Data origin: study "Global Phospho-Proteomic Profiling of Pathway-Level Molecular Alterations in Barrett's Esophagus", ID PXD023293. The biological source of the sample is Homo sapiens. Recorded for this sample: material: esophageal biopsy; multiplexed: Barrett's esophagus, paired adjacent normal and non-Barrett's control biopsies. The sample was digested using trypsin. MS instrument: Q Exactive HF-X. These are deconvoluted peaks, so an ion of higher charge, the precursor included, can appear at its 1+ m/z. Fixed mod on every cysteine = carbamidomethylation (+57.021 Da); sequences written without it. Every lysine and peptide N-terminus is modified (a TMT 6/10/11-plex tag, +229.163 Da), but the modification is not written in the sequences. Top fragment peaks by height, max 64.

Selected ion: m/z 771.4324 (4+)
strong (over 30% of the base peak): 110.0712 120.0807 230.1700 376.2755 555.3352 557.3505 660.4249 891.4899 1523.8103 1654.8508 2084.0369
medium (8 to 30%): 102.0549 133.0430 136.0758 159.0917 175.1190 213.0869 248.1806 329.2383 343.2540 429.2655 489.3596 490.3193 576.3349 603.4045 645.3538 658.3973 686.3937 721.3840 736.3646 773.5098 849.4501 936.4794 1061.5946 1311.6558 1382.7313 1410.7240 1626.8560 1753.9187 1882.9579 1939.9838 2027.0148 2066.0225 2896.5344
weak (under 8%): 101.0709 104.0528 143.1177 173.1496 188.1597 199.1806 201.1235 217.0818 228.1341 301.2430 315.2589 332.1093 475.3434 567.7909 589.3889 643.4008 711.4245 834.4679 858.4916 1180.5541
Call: PLDEPVRDCVLMVEGSGLLLGNLK (prob. 0.70); alternatively LPDEPVRDCVLMVEGSGLLLGNLK (prob. 0.30)
Neutral mass: 3081.700 Da
Fragment ions (first sequence): 102.05 (immonium E); 104.05 (immonium M); 133.04 (immonium C(cam)); 228.13 (internal NL); 230.17 (whole tag); 376.28 (y1); 489.36 (y2); 555.34 (b3); 603.40 (y3); 643.40 (y4-NH3); 660.42 (y4); 773.51 (y5); 1311.66 (b9); 1382.73 (a10); 1410.72 (b10); 1523.81 (b11); 1626.86 (a12); 1654.85 (b12); 1753.92 (b13); 1882.96 (b14); 1939.98 (b15); 2027.01 (b16); 2066.02 (b17-H2O); 2084.04 (b17)